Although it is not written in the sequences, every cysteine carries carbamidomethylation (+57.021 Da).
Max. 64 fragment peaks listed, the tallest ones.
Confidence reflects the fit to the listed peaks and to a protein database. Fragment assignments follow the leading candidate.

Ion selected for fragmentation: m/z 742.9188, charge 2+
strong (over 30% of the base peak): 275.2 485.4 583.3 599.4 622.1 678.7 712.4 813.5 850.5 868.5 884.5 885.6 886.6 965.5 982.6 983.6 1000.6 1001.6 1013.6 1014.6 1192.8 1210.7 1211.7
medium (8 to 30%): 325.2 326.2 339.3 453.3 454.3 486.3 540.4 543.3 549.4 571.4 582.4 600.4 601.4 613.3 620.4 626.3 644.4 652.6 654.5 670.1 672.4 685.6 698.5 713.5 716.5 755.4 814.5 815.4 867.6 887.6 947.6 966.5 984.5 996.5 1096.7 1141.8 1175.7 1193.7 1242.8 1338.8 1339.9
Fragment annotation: y2 (275.2) | y4 (485.4) | y4 M+1 (486.3) | b10²⁺ (549.4) | y10²⁺ (571.4) | y5-NH3 (582.4) | b5-H2O (583.3) | y5 (599.4) | y5 M+1 (600.4) | b5 (601.4) | y11²⁺ (622.1) | a6 (644.4) | b6 (672.4) | y12²⁺ (678.7) | y6 (712.4) | y6 M+1 (713.5) | b7-H2O (755.4) | y7 (813.5) | y7 M+1 (814.5) | y8-NH3 (867.6) | b8-H2O (868.5) | y8 (884.5) | y8 M+1 (885.6) | b8 (886.6) | b8 M+1 (887.6) | b9-H2O (982.6) | b9-H2O M+1 (983.6) | y9-NH3 (996.5) | b9 (1000.6) | b9 M+1 (1001.6) | y9 (1013.6) | y9 M+1 (1014.6) | y10 (1141.8) | b11 (1210.7) | b11 M+1 (1211.7) | y11 (1242.8) | b12 (1338.8) | b12 M+1 (1339.9)
Interpretation: EITKEATLNPIKQ (confidence 0.99)
Molecular formula: C65H113N17O22
Monoisotopic mass: 1483.8246 Da
Intensity explained: 72%
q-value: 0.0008
Protein match: Inorganic pyrophosphatase (ppa1, P19117)
Taxon: Schizosaccharomyces pombe
Residues the ladder does not order: none

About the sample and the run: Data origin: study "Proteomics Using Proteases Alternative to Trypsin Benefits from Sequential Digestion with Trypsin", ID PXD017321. The sample analysed here came from Schizosaccharomyces pombe OY26. Conditions of this sample: strain: oy26; material: whole cell lysate; extract: in-gel digest with AspN. The enzyme used for digestion was Asp-N. MS2 spectra: CID, acquired on LTQ Orbitrap Elite. Fragments were measured at unit resolution, so match them within 0.5 m/z.